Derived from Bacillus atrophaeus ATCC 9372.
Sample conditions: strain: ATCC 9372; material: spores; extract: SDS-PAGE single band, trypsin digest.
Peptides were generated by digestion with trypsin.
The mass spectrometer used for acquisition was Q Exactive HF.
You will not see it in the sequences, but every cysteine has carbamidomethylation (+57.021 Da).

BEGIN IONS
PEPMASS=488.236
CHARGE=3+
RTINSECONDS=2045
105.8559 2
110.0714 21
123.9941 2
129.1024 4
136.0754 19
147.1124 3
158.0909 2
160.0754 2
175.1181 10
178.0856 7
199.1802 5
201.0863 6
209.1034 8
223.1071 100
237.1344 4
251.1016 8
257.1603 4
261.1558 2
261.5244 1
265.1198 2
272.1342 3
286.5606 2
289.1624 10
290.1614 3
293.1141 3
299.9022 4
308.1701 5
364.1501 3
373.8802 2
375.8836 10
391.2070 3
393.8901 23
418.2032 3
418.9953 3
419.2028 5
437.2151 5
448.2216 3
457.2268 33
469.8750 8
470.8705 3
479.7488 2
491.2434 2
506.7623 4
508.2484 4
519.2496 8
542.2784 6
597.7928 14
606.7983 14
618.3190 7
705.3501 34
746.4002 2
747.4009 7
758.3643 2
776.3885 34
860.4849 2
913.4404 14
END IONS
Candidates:
  SYEAVHASVTENR - high
Modifications: none; Molecular formula: C61H95N19O23; Calculated monoisotopic mass: 1461.6848 Da; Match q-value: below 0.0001; Protein match: Bifunctional cytochrome P450/NADPH--P450 reductase (BATR1942_01195, A0ABN3Z921); Organism: Bacillus atrophaeus; Stretches of unproven order: S1-Y2
Peak identities: a2 = 223.11, y6 = 705.35, y7 = 776.39, y8++ = 457.23, Imm-H = 110.07, Imm-Y = 136.08, y11++ = 606.80, y8 = 913.44, y11-H2O++ = 597.79, y1 = 175.12, y2 = 289.16, internal HA = 209.10, b2 = 251.10, y4 = 519.25, y5 = 618.32, internal EA = 201.09, y10++ = 542.28, internal EAVH = 437.22, internal AVH = 308.17, internal VH = 237.13, y9++ = 506.76, internal YEA = 364.15, y3 = 418.20, y8-H2O++ = 448.22, y2-NH3 = 272.13, internal YE = 293.11, internal YE-CO = 265.12, y1-NH3 = 158.09